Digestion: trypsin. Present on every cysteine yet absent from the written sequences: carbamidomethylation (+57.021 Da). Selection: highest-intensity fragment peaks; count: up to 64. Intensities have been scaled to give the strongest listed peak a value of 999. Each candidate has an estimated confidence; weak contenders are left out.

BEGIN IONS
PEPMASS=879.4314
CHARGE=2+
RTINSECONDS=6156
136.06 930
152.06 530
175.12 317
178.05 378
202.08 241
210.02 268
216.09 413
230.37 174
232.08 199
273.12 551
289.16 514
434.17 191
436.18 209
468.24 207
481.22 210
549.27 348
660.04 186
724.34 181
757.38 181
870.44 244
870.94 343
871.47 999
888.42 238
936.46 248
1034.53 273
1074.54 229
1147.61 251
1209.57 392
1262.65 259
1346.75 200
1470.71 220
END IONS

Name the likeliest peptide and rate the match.
- LMNHDLYPEKIDNR, good, 90%

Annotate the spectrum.
175.12 → y1+
289.16 → y2+
871.47 → y7+
1034.53 → y8+
1147.61 → y9+
1262.65 → y10+
757.38 → y12++
724.34 → b6+
870.44 → parent-H2O++
870.94 → parent-H2O++ 13C